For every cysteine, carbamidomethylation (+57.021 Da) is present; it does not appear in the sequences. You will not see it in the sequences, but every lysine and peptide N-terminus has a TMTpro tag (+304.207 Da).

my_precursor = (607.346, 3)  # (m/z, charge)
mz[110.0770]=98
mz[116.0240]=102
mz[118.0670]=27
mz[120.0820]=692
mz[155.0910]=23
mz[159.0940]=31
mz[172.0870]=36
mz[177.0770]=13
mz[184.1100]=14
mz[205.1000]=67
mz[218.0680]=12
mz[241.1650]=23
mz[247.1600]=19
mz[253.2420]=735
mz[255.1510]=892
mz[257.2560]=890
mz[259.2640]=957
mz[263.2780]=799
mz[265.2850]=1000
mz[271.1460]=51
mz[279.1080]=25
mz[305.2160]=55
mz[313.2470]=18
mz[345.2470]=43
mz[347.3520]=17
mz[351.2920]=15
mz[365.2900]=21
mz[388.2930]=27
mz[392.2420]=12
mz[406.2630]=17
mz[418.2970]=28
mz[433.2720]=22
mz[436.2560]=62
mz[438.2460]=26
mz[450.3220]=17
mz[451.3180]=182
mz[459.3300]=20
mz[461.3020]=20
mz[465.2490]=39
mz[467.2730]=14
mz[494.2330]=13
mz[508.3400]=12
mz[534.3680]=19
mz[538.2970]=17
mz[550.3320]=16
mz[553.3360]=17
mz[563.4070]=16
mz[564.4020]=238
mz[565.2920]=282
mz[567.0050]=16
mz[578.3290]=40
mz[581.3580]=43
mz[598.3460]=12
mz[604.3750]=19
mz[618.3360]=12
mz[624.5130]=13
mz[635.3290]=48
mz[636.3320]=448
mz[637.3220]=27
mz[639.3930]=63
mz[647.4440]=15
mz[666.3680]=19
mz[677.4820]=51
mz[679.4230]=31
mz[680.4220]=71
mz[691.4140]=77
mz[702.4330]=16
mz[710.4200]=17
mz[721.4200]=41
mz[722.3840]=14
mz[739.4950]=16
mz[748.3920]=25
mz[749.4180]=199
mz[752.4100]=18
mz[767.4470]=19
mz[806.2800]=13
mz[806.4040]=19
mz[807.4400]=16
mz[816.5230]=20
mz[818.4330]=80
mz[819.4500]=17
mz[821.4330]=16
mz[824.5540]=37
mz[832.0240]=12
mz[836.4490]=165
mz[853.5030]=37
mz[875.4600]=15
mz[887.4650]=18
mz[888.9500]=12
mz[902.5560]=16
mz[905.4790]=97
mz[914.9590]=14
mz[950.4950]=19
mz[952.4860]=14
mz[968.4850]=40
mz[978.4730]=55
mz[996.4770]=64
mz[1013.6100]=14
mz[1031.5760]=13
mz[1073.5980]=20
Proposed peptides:
#1 MEALSCFLIK 99%
Elemental formula: C70[13C]14H140N14[15N]4O21S2 | Explained intensity: 27% | Protein match: Protein TANC2 (Tanc1, G3H8L1) | Residues: 794-803
Fragment assignments: 120.0820 -> immonium F, 636.3320 -> b3, 565.2920 -> b2, 564.4020 -> y2, 749.4180 -> b4, 451.3180 -> y1, 836.4490 -> b5, 818.4330 -> b5-H2O, 996.4770 -> b6, 436.2560 -> b1, 978.4730 -> b6-H2O, 305.2160 -> intact tag, 677.4820 -> y3, 721.4200 -> a4, 968.4850 -> a6, 824.5540 -> y4

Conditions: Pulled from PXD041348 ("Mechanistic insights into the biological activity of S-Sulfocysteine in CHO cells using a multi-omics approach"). This sample is of Cricetulus griseus origin. Sample conditions: run type: fraction series; strain: CHO-K1 GS; material: cells; extract: tryptic peptides, high pH reversed-phase fraction; fraction: fraction 4. Enzymatic digestion was performed using trypsin. MS/MS acquired on timsTOF Pro.